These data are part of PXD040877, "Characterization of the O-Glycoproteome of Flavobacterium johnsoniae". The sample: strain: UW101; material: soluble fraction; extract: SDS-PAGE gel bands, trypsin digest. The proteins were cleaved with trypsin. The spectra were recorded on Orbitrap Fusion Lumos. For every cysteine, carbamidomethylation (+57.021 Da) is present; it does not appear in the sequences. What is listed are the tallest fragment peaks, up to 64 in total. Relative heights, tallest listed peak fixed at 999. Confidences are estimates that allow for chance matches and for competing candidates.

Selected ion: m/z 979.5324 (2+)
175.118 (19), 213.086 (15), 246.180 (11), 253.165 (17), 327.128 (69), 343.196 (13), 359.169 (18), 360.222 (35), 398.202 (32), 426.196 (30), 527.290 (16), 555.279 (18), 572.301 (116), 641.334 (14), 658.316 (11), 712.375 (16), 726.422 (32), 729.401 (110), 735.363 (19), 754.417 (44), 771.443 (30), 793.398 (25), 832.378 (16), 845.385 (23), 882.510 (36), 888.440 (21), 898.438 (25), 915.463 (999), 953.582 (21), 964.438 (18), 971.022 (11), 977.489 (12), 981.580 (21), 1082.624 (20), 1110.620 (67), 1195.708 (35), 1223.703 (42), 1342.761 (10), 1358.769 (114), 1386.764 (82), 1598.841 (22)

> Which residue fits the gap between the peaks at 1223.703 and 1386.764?
Measured gap 163.061 versus residue mass 163.063: a match to tyrosine (Y).

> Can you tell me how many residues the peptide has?
16 residues in total.

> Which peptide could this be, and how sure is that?
LRQENIKVELYPDNVK, 0.99

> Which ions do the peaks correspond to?
| m/z | ion |
|---|---|
| 246.180 | y2 |
| 253.165 | b2-17 |
| 327.128 | int PDN |
| 343.196 | y3-17 |
| 360.222 | y3 |
| 426.196 | int PDNV |
| 527.290 | b4 |
| 555.279 | y5-17 |
| 572.301 | y5 |
| 641.334 | b5 |
| 726.422 | a6 |
| 735.363 | y6 |
| 754.417 | b6 |
| 882.510 | b7 |
| 953.582 | a8 |
| 971.022 | precursor-17^2 |
| 977.489 | y8 |
| 981.580 | b8 |
| 1082.624 | a9 |
| 1110.620 | b9 |
| 1195.708 | a10 |
| 1223.703 | b10 |
| 1358.769 | a11 |
| 1386.764 | b11 |
| 1598.841 | b13 |